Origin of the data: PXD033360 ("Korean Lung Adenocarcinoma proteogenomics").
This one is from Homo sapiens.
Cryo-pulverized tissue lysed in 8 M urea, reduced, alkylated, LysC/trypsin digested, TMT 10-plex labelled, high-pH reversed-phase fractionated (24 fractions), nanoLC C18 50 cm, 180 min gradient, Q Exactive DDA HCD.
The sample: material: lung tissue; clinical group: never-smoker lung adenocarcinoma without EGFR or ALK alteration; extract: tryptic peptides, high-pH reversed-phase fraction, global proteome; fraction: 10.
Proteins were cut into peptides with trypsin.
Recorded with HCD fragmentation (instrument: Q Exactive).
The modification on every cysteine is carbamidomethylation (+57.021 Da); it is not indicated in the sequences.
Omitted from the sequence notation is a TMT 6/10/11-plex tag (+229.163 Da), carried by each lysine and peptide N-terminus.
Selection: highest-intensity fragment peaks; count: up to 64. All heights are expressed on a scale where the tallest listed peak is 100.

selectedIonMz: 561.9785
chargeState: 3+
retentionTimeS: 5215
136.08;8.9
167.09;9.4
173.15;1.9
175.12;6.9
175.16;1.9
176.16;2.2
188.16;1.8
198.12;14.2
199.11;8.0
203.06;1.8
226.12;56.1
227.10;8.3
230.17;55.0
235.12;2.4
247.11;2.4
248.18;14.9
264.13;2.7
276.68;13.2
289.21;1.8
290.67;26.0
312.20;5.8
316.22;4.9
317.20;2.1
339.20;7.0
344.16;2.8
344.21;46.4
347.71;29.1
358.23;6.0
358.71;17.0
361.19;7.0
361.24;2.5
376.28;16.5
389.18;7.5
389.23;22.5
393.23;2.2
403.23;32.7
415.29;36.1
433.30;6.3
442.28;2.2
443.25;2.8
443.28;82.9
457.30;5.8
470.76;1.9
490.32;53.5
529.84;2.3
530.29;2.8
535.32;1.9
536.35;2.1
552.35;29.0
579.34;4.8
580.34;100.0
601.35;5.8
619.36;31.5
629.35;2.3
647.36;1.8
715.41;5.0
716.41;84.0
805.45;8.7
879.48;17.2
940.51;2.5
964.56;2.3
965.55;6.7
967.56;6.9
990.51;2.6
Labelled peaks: 376.28: y(1) +K; 433.30: y(2) +G; 490.32: y(3) +G; 619.36: y(4) +E; 716.41: y(5) +P; 358.71: y(5)++; 879.48: y(6) +Y; 344.21: b(1) +N; 443.28: b(2) +V; 580.34: b(3) +H; 290.67: b(3)++; 339.20: b(4)++ +P; 805.45: b(5) +Q; 403.23: b(5)++; 601.35: y(4)-H2O; 990.51: y(7)-NH3; 316.22: a(1); 415.29: a(2); 552.35: a(3); 198.12: internal-PQ-CO; 199.11: internal-PE-CO; 226.12: internal-PQ; 227.10: internal-PE; 235.12: internal-HP; 389.18: internal-PQY; 136.08: imm. Y; 230.17: tag ion
Interpretation: NVHPQYPEGGK [99%]
Formula: C70[13C]8H120N18[15N]2O21; Mass error: -0.6 ppm; Explained intensity: 80%; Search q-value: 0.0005; From protein: NADH-cytochrome b5 reductase 2 (CYB5R2, Q6BCY4); Position in protein: 91-101; Order not shown by the fragments: none